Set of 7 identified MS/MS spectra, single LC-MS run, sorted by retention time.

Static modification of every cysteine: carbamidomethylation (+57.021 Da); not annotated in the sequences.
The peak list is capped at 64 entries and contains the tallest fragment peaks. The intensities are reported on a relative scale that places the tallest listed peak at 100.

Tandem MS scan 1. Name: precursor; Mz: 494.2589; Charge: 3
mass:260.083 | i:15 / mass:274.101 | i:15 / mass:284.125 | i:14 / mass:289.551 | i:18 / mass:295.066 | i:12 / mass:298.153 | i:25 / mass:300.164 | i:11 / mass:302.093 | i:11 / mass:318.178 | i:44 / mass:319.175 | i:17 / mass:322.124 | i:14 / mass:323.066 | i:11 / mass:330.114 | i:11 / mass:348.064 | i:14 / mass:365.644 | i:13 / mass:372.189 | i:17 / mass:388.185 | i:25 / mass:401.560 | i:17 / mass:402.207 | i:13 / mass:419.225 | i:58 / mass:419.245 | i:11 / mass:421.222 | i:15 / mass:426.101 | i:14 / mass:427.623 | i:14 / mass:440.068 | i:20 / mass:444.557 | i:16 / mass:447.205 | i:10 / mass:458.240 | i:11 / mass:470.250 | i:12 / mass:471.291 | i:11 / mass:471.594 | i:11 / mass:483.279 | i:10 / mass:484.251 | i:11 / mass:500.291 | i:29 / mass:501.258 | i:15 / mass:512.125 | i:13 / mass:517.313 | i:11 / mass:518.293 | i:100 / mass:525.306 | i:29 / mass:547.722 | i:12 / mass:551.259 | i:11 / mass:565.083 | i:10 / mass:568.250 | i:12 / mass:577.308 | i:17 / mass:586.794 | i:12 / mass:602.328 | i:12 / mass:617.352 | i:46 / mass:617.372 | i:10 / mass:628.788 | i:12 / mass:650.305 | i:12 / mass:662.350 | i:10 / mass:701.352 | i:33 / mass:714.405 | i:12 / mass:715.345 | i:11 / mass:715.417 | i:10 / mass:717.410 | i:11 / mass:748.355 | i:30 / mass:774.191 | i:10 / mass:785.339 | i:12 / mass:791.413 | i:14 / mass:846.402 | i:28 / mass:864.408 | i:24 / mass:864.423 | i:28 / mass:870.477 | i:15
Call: AELKGDSYVVTGNK (0.90)
Precursor error: -1.4 ppm | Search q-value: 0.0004 | Protein match: Acyl-CoA dehydrogenase (CCNA_03184, A0A0H3CAZ0)
Peak labels: y5 (518.29), y4 (419.23), y3 (318.18), b7 (701.35), y5-H2O (500.29), b8-H2O (846.40), KGDS internal (388.19), b8 (864.41), VTGN internal (372.19)

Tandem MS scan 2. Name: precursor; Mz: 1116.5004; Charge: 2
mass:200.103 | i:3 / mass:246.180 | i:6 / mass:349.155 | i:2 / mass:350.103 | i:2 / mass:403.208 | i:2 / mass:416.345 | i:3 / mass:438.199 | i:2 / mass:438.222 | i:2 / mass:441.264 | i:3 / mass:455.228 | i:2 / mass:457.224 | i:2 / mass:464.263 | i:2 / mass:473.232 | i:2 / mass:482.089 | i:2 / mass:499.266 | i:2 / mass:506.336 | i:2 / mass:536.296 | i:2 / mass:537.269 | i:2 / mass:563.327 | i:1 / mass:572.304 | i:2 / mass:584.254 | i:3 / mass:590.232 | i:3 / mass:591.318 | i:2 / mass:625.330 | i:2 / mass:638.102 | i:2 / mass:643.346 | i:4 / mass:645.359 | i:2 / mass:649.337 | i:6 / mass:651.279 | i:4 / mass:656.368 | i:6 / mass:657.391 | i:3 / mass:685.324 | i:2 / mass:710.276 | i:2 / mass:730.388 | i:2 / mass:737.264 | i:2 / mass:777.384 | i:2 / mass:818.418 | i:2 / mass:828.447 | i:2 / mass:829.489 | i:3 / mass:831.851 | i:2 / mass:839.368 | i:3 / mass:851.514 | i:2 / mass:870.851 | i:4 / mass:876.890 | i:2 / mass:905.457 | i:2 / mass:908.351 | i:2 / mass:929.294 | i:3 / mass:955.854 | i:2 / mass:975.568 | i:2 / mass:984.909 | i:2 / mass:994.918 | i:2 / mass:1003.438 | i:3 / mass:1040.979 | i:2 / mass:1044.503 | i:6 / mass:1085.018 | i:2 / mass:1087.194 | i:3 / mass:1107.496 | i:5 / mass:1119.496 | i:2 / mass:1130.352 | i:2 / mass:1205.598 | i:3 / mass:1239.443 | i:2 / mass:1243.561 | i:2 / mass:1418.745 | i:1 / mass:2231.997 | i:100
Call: QVSSAVASM[Oxidation]DSM[Oxidation]TQQNASMVK (0.90)
Precursor error: -0.3 ppm | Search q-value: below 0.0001 | Protein match: Methyl-accepting chemotaxis protein (CCNA_03247, A0A0H3CEE6)
Peak labels: parent (2232.00), y2 (246.18), y6 (649.34), parent-H2O^2 (1107.50), b7 (643.35), b5-H2O (455.23), b6 (572.30), b7-H2O (625.33), b8 (730.39), b5 (473.23), y7 (777.38), y8 (905.46)

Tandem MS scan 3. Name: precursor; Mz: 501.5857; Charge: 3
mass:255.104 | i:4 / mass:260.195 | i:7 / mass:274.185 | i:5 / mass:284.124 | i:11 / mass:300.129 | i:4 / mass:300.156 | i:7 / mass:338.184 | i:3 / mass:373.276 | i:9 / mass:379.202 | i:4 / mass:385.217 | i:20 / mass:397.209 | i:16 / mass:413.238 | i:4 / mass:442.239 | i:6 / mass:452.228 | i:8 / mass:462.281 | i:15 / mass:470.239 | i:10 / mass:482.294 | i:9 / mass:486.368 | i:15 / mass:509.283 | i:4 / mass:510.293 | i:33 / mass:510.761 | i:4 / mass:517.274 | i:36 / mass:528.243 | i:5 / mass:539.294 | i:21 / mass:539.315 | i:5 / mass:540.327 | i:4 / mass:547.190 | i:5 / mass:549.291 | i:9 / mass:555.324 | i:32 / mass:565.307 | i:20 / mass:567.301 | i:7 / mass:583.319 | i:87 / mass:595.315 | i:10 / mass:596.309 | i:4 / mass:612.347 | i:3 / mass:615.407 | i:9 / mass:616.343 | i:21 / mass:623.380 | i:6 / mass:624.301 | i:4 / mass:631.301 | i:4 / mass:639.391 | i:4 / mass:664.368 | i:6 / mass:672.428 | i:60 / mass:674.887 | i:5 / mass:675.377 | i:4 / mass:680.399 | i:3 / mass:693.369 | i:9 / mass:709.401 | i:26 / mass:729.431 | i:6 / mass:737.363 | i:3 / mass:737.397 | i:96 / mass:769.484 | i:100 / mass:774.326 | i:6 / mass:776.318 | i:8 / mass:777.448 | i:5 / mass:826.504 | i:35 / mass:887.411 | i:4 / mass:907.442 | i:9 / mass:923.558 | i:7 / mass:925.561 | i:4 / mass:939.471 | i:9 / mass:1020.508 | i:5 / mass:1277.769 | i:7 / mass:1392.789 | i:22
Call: INHM[Oxidation]FDLVNEVR (0.90)
Precursor error: +0.3 ppm | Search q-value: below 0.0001 | Protein match: NAD(P)H:FMN oxidoreductase family protein (CCNA_01516, A0A0H3C7J6)
Peak labels: y4 (517.27), y5 (616.34), y3-H2O (385.22), b6 (774.33), y6 (729.43), y2 (274.19), b7 (887.41)

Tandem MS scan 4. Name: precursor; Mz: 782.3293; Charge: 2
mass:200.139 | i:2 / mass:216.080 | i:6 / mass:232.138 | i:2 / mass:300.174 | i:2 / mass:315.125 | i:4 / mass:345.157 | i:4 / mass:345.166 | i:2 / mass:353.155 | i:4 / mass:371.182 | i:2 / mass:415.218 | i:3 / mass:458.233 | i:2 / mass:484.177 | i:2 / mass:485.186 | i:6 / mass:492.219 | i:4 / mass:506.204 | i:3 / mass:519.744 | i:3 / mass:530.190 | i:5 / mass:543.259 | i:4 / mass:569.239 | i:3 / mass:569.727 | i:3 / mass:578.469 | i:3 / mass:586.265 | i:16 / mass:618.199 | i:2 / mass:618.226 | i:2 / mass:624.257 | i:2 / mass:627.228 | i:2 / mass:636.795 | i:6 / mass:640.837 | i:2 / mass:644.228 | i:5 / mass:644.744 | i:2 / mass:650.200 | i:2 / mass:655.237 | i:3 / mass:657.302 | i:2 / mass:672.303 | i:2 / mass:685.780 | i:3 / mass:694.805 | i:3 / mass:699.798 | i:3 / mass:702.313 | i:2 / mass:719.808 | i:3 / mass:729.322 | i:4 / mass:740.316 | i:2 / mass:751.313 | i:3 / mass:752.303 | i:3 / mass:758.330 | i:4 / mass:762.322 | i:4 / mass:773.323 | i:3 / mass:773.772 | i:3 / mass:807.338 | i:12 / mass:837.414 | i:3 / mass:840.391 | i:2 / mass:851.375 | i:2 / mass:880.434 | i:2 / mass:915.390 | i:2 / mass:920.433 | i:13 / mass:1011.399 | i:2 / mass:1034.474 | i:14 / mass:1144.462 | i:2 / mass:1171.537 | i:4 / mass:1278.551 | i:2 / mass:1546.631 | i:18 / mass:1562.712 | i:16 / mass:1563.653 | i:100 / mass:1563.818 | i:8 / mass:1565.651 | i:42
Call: CMTHNLWEEMGR (0.99)
Precursor error: +0.8 ppm | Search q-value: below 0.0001 | Protein match: Rrf2 family protein (CCNA_01942, A0A0H3C7T4)
Peak labels: parent (1563.65), y9^2 (586.27), y8 (1034.47), y7 (920.43), y6 (807.34), y10^2 (636.80), b4 (530.19), b5 (644.23), y4 (492.22), THN internal (353.16), y9 (1171.54), NLWE internal (543.26), parent-H2O^2 (773.32), y2 (232.14), y11^2 (702.31)

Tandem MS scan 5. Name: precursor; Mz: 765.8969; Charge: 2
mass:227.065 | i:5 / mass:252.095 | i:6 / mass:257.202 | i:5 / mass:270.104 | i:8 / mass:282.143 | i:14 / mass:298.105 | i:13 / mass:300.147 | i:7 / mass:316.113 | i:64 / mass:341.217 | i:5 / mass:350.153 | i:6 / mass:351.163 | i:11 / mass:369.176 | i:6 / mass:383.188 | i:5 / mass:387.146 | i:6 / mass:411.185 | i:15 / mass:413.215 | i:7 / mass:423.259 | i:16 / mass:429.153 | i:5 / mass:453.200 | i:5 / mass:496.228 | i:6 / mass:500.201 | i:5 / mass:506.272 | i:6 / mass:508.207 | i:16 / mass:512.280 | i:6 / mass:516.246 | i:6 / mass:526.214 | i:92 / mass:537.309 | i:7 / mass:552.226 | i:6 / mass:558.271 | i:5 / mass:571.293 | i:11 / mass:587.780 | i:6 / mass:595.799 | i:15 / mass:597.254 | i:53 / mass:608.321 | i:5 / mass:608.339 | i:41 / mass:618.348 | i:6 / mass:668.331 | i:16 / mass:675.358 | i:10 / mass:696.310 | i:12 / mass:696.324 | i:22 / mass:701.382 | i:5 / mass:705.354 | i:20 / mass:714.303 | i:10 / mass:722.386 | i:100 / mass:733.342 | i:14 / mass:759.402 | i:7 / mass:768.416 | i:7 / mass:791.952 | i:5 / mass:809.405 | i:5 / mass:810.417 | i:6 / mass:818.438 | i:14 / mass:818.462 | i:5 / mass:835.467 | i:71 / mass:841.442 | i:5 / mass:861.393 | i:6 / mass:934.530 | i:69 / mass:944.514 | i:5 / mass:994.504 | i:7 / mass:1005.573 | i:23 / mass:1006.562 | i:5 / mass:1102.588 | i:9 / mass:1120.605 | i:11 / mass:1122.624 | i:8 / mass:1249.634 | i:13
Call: [Gln->pyro-Glu]-QVAEDAVLNANYIK (0.99)
Precursor error: +4.4 ppm | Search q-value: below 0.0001 | Protein match: Probable glycine dehydrogenase (decarboxylating) subunit 2 (gcvPB, Q9A354)
Peak labels: y6 (722.39), b5 (526.21), y7 (835.47), y8 (934.53), AED internal (316.11), b6 (597.25), y5 (608.34), y9 (1005.57), b7 (696.32), y6-NH3 (705.35), b5-H2O (508.21), y3 (423.26), b4 (411.19), b3 (282.14), y7-NH3 (818.44), AED-H2O internal (298.11), y11 (1249.63), y10 (1120.61), y10-H2O (1102.59), y4 (537.31), LNAN internal (413.22), y13-H2O^2 (701.38), b8 (809.41)

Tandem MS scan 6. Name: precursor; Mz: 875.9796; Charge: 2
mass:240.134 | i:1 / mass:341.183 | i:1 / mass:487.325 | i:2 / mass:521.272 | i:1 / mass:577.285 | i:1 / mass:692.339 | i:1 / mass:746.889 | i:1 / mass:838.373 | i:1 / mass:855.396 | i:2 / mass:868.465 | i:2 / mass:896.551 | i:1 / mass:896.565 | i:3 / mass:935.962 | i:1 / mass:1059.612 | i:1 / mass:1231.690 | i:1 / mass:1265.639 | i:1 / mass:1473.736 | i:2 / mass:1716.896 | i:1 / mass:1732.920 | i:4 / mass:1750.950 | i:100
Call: KQTYGNYPAQLNILK (0.90)
Precursor error: +1.9 ppm | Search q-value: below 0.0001 | Protein match: Multifunctional fatty acid oxidation complex subunit alpha FadJ (CCNA_00074, A0A0H3C4F3)
Peak labels: parent (1750.95), y4 (487.33), b7 (855.40), b13-H2O (1473.74), y8 (896.55), b6 (692.34), b4 (521.27), y9 (1059.61), b2-NH3 (240.13), b3-NH3 (341.18), b7-NH3 (838.37)

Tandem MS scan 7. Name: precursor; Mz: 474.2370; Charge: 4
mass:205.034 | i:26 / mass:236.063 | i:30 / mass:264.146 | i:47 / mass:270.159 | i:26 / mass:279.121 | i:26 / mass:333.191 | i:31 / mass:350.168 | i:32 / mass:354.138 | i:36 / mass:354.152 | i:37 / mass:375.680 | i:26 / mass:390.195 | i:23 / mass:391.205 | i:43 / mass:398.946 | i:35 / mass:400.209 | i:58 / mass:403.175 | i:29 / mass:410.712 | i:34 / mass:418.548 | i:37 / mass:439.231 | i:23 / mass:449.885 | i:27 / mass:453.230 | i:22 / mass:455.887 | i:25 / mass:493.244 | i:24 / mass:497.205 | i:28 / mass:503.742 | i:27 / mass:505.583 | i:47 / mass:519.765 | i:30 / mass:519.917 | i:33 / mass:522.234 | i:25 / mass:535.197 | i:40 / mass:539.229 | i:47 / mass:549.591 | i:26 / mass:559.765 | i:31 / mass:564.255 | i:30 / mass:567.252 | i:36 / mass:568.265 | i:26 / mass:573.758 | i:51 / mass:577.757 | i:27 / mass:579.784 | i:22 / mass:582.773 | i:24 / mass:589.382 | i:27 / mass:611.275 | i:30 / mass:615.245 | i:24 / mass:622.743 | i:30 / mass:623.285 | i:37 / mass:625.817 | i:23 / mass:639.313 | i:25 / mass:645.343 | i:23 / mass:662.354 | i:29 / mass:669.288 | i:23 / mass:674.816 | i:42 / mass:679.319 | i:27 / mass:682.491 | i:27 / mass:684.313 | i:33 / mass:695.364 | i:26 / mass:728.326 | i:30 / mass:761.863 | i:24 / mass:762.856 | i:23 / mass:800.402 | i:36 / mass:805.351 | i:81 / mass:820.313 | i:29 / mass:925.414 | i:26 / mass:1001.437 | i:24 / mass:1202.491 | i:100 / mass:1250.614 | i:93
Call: GINPFDHGSAVHTDLWK (0.90)
Precursor error: +1.0 ppm | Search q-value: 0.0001 | Protein match: Sulfate adenylyltransferase subunit 2 (cysD, Q9A881)
Peak labels: y11 (1250.61), y6^2 (400.21), y6-H2O^2 (391.21), y12-NH3^2 (674.82), y2 (333.19), y9-H2O^2 (519.77), y5 (662.35), b9 (925.41), y12^3 (455.89), y11^2 (625.82)

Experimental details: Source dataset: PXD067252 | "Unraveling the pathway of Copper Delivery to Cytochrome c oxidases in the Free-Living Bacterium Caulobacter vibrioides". Organism: Caulobacter vibrioides NA1000. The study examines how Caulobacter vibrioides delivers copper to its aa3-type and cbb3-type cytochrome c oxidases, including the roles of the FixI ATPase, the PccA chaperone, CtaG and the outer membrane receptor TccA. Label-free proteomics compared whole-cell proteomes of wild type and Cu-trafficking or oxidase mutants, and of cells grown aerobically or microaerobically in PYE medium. Sample details: strain: NA1000; material: whole cells. Proteins were cut into peptides with trypsin. Data were collected on timsTOF Pro.